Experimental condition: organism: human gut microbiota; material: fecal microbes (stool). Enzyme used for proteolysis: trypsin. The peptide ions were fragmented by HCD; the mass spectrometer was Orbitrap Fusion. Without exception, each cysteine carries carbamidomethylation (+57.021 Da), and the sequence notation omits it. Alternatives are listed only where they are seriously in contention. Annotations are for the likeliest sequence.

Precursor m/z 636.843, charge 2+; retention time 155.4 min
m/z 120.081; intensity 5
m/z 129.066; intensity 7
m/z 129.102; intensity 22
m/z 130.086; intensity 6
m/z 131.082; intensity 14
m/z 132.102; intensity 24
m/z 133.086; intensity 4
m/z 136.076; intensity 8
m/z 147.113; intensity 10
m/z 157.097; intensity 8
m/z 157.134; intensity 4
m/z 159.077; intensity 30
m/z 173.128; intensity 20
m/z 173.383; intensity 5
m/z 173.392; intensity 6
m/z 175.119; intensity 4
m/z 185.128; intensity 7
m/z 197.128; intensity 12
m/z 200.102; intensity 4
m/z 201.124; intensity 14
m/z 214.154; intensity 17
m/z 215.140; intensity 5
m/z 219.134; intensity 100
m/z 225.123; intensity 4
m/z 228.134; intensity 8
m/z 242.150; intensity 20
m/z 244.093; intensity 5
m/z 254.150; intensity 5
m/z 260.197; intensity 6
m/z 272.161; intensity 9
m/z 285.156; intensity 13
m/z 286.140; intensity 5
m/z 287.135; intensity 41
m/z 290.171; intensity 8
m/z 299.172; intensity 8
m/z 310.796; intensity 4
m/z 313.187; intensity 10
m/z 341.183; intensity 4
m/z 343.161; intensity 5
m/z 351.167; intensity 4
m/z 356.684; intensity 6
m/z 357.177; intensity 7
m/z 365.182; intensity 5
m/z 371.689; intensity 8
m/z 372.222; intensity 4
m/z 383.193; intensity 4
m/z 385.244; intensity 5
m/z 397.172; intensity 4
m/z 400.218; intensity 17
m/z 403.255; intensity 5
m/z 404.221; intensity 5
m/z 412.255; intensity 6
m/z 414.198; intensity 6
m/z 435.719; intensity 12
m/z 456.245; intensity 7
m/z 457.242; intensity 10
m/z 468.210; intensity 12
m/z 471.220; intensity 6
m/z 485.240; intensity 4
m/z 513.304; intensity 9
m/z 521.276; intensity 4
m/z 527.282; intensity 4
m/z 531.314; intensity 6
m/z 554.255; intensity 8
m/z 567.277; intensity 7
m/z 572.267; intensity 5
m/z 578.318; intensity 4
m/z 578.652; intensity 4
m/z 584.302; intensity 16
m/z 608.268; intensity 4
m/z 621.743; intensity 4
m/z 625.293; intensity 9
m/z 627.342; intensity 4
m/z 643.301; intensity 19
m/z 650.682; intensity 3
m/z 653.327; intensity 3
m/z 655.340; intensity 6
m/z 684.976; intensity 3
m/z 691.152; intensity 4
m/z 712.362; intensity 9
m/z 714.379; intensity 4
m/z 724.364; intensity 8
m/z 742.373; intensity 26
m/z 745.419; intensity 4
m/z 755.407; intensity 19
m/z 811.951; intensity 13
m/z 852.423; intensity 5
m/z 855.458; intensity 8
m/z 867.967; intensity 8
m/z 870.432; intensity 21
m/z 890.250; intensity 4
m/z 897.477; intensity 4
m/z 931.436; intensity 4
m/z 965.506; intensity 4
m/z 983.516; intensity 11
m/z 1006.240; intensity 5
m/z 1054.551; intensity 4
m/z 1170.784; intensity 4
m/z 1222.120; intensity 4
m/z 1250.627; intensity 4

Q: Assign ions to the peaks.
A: 132.102 [y1 +L] | 219.134 [y2 +S] | 290.171 [y3 +A] | 403.255 [y4 +L] | 531.314 [y5 +Q] | 159.077 [b2 +SA] | 287.135 [b3 +Q] | 400.218 [b4 +L] | 457.242 [b5 +G] | 572.267 [b6 +D] | 643.301 [b7 +A] | 742.373 [b8 +V] | 870.432 [b9 +Q] | 983.516 [b10 +L] | 1054.551 [b11 +A] | 201.124 [y2-H2O] | 272.161 [y3-H2O] | 385.244 [y4-H2O] | 513.304 [y5-H2O] | 855.458 [y9-H2O] | 383.193 [b4-NH3] | 554.255 [b6-H2O] | 625.293 [b7-H2O] | 724.364 [b8-H2O] | 852.423 [b9-H2O] | 965.506 [b10-H2O] | 131.082 [a2] | 372.222 [a4] | 714.379 [a8] | 157.134 [int. LA-CO] | 185.128 [int. LA] | 200.102 [int. AQ] | 214.154 [int. QL-CO] | 228.134 [int. VQ] | 242.150 [int. QL] | 244.093 [int. GDA] | 286.140 [int. LGD] | 299.172 [int. QLG] | 313.187 [int. AQL] | 343.161 [int. GDAV] | 357.177 [int. LGDA] | 412.255 [int. AVQL] | 414.198 [int. QLGD]

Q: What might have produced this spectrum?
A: SAQLGDAVQLASL, 0.99

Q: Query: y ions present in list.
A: y1, y2, y3, y4 and y5.

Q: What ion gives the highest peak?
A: What appears at m/z 219.134 is y2, namely the last 2 residues (SL), charge 1+.

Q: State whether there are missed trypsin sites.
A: Count: 0.

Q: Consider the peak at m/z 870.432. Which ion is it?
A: m/z 870.432 is due to b9, that is, the first 9 residues (SAQLGDAVQ), charge 1+.